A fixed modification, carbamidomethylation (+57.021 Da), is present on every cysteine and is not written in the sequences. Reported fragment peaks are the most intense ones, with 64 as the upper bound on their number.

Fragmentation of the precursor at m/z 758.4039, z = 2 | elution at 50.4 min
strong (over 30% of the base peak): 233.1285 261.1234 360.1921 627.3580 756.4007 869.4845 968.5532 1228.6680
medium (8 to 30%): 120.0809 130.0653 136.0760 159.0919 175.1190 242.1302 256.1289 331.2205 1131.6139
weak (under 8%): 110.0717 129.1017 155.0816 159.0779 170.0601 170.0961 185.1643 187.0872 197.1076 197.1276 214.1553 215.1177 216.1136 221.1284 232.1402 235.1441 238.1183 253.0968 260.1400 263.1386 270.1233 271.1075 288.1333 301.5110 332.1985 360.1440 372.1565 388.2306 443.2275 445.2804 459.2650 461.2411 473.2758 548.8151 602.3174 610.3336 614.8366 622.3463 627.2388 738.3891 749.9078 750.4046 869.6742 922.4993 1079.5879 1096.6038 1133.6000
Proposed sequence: WTPYVIEPAAGVGR [very strong, 99%]
Mass error: +3.4 ppm | Protein match: Glycine--tRNA ligase (glyQS, A0ABY6I847) | Protein positions: 315-328 | Species: Streptomyces peucetius
Assigned peaks: 627.3580 [y(7)], 869.4845 [y(9)], 261.1234 [internal PY], 233.1285 [internal PY-CO], 360.1921 [internal PYV], 756.4007 [y(8)], 968.5532 [y(10)], 1228.6680 [y(12)], 175.1190 [y(1)], 1131.6139 [y(11)], 136.0760 [Y immonium], 159.0919 [W immonium], 602.3174 [internal PYVIE], 260.1400 [a(2)], 288.1333 [b(2)], 614.8366 [y(12) 2+], 473.2758 [internal PYVI], 738.3891 [y(8)-H2O], 388.2306 [y(4)], 263.1386 [internal YV], 232.1402 [y(2)], 235.1441 [internal YV-CO], 270.1233 [b(2)-H2O], 461.2411 [internal TPYV], 610.3336 [y(7)-NH3], 459.2650 [y(5)]

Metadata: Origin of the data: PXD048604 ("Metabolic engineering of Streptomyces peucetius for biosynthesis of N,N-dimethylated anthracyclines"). The biological material was derived from Streptomyces peucetius subsp. caesius. The protease here was trypsin. Fragmentation: HCD; instrument: Q Exactive HF.